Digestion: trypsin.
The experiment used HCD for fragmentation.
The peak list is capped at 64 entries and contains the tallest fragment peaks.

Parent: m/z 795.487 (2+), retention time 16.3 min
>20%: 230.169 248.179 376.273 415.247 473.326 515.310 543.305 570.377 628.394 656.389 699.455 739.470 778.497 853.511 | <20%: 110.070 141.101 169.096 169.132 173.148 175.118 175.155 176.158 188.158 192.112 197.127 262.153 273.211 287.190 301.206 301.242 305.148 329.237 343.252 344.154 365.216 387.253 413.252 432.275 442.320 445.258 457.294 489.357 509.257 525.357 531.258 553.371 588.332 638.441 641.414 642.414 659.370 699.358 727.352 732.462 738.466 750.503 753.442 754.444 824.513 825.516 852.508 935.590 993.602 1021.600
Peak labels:
  376.273 y1
  473.326 y2
  570.377 y3
  641.414 y4
  738.466 y5
  287.190 b1
  415.247 b2
  543.305 b3
  656.389 b4
  753.442 b5
  852.508 b6
  387.253 a2
  515.310 a3
  628.394 a4
  824.513 a6
  365.216 int. PVPA
  230.169 intact tag
Putative peptide: [+229.1629]-GQQLPVPAPPK[+229.1629] (confidence 0.99)
PTMs: a TMT 6/10/11-plex tag on the N-terminus and a TMT 6/10/11-plex tag on K11; Molecular formula: C68[13C]8H126N16[15N]2O18; Residues whose order the peaks leave open: none